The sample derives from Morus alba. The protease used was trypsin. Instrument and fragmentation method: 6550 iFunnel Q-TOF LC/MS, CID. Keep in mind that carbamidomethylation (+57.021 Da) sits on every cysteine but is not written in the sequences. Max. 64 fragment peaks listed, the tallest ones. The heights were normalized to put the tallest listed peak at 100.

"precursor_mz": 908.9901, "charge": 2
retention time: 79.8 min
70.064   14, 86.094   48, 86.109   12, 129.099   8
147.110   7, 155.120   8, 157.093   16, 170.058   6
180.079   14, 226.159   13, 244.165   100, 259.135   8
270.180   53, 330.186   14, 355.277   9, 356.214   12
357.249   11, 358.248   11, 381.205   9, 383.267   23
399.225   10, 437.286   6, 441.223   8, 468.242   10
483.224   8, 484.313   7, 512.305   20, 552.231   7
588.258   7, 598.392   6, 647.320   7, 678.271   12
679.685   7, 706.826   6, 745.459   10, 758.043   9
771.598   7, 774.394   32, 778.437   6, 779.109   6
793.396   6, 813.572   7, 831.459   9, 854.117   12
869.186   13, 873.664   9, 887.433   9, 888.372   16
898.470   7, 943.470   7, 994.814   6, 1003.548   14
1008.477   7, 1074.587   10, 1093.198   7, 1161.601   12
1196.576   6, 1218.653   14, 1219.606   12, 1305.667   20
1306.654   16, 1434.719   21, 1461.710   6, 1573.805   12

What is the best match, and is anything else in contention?
* GVLLESGSAEEFQLLPK: 0.99

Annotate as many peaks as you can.
244.165 = y2 | 270.180 = b3 | 86.094 = L/I immonium | 774.394 = y14(2+) | 383.267 = b4 | 1434.719 = y13 | 512.305 = b5 | 1305.667 = y12 | 1218.653 = y11 | 70.064 = P immonium | 1003.548 = y8 | 1161.601 = y10 | 1219.606 = b12 | 1573.805 = b15 | 357.249 = y3 | 745.459 = y6 | 1074.587 = y9 | 943.470 = b10 | 147.110 = y1 | 484.313 = a5 | 598.392 = y5

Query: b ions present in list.
b3, b4, b5, b10, b12 and b15.